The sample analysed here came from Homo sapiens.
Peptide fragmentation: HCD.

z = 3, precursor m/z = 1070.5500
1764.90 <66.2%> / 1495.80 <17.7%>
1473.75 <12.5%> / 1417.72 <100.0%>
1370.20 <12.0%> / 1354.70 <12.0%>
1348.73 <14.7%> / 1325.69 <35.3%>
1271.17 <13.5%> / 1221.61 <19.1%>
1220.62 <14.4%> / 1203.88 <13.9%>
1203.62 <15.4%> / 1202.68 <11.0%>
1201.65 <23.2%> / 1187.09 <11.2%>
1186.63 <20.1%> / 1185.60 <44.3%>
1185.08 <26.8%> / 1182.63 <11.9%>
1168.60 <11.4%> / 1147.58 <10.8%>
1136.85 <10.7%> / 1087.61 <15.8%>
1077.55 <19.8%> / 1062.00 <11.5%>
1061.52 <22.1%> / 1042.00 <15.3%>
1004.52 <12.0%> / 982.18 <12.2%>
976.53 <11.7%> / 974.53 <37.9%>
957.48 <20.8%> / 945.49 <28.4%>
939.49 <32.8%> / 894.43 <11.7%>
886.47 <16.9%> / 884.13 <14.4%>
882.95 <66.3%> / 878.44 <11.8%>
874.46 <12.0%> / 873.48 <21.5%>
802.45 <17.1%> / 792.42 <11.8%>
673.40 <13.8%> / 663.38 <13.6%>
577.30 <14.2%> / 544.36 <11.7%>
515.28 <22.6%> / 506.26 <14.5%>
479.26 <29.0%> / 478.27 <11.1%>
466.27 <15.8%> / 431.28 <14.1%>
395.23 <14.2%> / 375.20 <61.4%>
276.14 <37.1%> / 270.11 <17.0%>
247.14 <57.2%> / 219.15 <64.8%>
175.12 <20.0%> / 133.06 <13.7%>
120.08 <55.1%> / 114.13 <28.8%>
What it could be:
- VFQPSPLASQFELPGDFFNLTAEEIKRE, 60%
- something unlisted, 40%
Observed mass: 3208.628 Da
What each peak is: 874.46 is y7 | 1004.52 is y17++ | 1185.60 is y20++ | 247.14 is b2 | 375.20 is b3 | 1473.75 is y26-NH3++ | 219.15 is a2 | 270.11 is internal-PGD | 395.23 is internal-PSPL | 466.27 is internal-PSPLA | 120.08 is F immonium